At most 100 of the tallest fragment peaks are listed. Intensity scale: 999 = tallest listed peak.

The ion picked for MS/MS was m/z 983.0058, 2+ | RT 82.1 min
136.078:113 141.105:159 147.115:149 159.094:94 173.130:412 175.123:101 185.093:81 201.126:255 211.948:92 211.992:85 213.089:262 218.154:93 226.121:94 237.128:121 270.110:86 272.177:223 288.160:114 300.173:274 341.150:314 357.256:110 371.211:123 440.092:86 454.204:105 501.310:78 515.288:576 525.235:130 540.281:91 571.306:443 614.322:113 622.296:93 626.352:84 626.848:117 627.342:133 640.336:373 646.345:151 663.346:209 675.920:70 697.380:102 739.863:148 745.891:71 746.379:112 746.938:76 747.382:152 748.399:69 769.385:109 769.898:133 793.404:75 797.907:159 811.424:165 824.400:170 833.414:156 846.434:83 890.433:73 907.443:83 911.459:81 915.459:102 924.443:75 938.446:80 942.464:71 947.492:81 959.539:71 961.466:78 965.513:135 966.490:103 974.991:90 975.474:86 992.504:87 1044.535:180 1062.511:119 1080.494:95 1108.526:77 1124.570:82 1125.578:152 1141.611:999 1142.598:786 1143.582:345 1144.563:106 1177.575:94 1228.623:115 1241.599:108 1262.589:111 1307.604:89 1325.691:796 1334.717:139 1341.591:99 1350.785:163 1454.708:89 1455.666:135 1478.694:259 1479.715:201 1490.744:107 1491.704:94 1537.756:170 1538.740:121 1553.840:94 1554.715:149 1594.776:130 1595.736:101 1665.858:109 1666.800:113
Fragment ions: 147.12 (y1), 218.15 (y2), 515.29 (y5), 747.38 (y7), 947.49 (y9), 1044.54 (y10), 1141.61 (y11), 571.31 (y11^2), 1228.62 (y12), 1325.69 (y13), 663.35 (y13^2), 1537.76 (y15), 769.39 (y15^2), 1594.78 (y16), 797.91 (y16^2), 1665.86 (y17), 833.41 (y17^2), 300.17 (b2), 371.21 (b3), 824.40 (b8), 201.13 (y2-NH3), 1124.57 (y11-NH3), 622.30 (b6-H2O), 272.18 (a2), 226.12 (internal AGP), 270.11 (internal GPD), 341.15 (internal AGPD), 159.09 (immonium W)
Leading candidate: LWAGPDPSPPSLTMPAEAK 0.99
Modified residues: none; Molecular formula: C89H137N21O27S; Explained intensity: 41%; Bonds covered: 12 of 18; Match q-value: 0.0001; Measured neutral mass: 1963.997 Da; Residues whose order the peaks leave open: L1-W2, P5-D6, S11-L12, T13-M14, P15-E17

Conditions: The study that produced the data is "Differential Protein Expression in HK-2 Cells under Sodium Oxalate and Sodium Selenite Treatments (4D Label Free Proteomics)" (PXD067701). The analysed material came from Homo sapiens. Sample details: strain: HK-2; material: cells. Proteins were digested with trypsin. MS instrument: Q Exactive | fragmentation: HCD.